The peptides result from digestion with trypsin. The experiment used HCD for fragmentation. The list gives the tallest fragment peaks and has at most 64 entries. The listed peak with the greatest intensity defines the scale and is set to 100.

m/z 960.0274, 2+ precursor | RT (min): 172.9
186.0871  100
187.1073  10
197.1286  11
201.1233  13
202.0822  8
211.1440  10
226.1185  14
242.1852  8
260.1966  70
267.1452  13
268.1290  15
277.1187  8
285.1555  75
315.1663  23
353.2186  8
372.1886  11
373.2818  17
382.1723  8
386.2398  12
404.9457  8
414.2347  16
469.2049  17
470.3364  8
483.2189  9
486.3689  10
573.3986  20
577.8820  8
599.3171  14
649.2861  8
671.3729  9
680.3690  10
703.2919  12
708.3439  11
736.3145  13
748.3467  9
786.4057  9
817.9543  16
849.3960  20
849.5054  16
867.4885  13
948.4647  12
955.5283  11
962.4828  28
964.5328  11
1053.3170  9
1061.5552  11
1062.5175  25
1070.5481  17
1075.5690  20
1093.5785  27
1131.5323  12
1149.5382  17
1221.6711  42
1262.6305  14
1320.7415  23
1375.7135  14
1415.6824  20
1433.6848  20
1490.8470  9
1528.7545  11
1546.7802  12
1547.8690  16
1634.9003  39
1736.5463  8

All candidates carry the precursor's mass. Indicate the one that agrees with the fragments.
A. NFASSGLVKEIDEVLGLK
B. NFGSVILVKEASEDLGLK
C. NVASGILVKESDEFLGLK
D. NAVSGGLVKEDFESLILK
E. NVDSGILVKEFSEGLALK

(D)
b and y ions matched: 1 for A, 1 for B, 7 for C, 22 for D and 1 for E.

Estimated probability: 99%
Peak labels: [(260.1966, "y2"), (373.2818, "y3"), (486.3689, "y4"), (573.3986, "y5"), (849.5054, "y7"), (964.5328, "y8"), (1093.5785, "y9"), (1221.6711, "y10"), (1320.7415, "y11"), (1490.8470, "y13"), (1547.8690, "y14"), (1634.9003, "y15"), (817.9543, "y15^2"), (867.4885, "y16^2"), (186.0871, "b2"), (285.1555, "b3"), (372.1886, "b4"), (599.3171, "b7"), (955.5283, "b10"), (1070.5481, "b11"), (1433.6848, "b14"), (1546.7802, "b15"), (242.1852, "y2-18"), (1075.5690, "y9-18"), (267.1452, "b3-18"), (268.1290, "b3-17"), (469.2049, "b6-17"), (680.3690, "b8-18"), (1415.6824, "b14-18"), (708.3439, "b14-18^2"), (1528.7545, "b15-18"), (187.1073, "internal VS"), (201.1233, "internal SL"), (202.0822, "internal SGG"), (277.1187, "internal FE"), (315.1663, "internal AVSG")]